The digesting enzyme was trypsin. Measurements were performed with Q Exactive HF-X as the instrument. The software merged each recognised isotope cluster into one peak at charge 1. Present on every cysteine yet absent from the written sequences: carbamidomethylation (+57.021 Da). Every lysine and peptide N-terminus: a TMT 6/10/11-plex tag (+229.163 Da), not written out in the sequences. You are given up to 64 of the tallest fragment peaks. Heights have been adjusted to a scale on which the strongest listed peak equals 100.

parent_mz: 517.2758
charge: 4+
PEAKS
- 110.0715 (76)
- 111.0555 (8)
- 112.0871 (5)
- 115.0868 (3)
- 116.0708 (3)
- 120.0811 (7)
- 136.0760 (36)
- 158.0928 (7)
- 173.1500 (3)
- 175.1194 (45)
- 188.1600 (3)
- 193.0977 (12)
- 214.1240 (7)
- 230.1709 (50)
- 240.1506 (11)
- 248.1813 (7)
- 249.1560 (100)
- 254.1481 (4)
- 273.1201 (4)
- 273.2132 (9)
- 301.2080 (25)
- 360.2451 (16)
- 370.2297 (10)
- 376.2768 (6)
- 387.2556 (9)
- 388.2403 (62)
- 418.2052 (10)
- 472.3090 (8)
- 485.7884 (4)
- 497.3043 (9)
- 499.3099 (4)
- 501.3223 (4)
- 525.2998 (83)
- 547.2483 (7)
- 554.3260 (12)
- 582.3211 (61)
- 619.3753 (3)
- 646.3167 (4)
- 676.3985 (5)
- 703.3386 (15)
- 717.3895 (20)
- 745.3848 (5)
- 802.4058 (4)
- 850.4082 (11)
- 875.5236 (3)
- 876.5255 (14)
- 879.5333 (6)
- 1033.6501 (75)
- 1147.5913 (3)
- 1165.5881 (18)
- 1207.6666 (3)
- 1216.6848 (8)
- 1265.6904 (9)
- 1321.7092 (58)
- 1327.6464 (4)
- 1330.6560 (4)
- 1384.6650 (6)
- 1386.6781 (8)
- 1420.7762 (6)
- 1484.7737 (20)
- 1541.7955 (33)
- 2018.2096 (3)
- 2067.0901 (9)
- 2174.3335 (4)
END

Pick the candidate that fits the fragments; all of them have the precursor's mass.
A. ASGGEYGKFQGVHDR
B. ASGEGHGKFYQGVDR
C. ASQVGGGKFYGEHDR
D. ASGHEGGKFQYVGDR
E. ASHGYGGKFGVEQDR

Pick E, ASHGYGGKFGVEQDR. b and y ion matches: 3 for A, 3 for B, 3 for C, 5 for D and 18 for E.

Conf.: secure
Fragment annotation: 110.0715 imm(H); 112.0871 imm(R-NH3); 120.0811 imm(F); 136.0760 imm(Y); 158.0928 y1-NH3; 175.1194 y1; 230.1709 tag ion; 254.1481 b3-H2O^2+; 273.1201 y2-NH3; 273.2132 a1; 301.2080 b1; 360.2451 a2; 370.2297 b2-H2O; 388.2403 b2; 418.2052 y3; 472.3090 internal GGK; 497.3043 a3; 525.2998 b3; 547.2483 y4; 554.3260 a4; 582.3211 b4; 619.3753 internal GGKF; 646.3167 y5; 703.3386 y6; 717.3895 a5; 745.3848 b5; 802.4058 b6; 850.4082 y7; 1207.6666 y8; 1216.6848 b8; 1321.7092 y10; 1420.7762 b10; 1484.7737 y11; 1541.7955 y12